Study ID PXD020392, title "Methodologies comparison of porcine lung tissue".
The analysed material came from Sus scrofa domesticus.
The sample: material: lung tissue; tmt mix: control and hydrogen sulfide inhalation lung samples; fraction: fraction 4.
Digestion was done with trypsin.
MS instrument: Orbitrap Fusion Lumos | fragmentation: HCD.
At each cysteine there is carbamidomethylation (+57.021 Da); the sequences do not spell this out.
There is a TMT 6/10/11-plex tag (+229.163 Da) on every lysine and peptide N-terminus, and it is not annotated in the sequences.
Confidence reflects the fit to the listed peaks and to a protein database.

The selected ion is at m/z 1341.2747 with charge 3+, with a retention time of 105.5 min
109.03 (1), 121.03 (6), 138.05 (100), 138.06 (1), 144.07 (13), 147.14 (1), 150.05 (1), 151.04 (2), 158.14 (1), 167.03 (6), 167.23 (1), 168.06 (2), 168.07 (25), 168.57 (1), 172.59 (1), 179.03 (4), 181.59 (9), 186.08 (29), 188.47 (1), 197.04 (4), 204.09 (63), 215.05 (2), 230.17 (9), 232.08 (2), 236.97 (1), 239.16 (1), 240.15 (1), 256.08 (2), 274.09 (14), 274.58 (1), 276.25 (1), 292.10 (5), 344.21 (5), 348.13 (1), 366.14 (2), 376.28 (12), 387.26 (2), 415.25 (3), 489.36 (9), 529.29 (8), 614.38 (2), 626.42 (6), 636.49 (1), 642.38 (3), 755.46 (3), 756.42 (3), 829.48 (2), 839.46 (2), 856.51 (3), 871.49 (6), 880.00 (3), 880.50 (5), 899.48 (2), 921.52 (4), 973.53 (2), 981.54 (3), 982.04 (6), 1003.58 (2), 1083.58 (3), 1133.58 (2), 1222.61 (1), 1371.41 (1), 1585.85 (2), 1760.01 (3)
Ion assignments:
| m/z | ion |
|---|---|
| 376.28 | y1 |
| 489.36 | y2 |
| 626.42 | y3 |
| 755.46 | y4 |
| 856.51 | y5 |
| 1003.58 | y6 |
| 344.21 | b1 |
| 415.25 | b2 |
| 529.29 | b3 |
| 642.38 | b4 |
| 756.42 | b5 |
| 1133.58 | b8 |
| 387.26 | a2 |
| 614.38 | a4 |
| 138.05 | HexNAc fragment oxonium |
| 144.07 | HexNAc fragment oxonium |
| 168.07 | HexNAc-2H2O oxonium |
| 186.08 | HexNAc-H2O oxonium |
| 204.09 | HexNAc oxonium |
| 274.09 | NeuAc-H2O oxonium |
| 292.10 | NeuAc oxonium |
| 366.14 | HexHexNAc oxonium |
| 880.00 | Y0++ |
| 981.54 | Y1++ |
| 230.17 | intact tag |
| 880.50 | Y0++ iso1 |
| 982.04 | Y1++ iso1 |
Peptide call: NANLNFTEHLK with an N-glycan of about 2263 Da, composition not settled
Probability: 90%
Close rivals: none close
Measured neutral mass: 4020.802 Da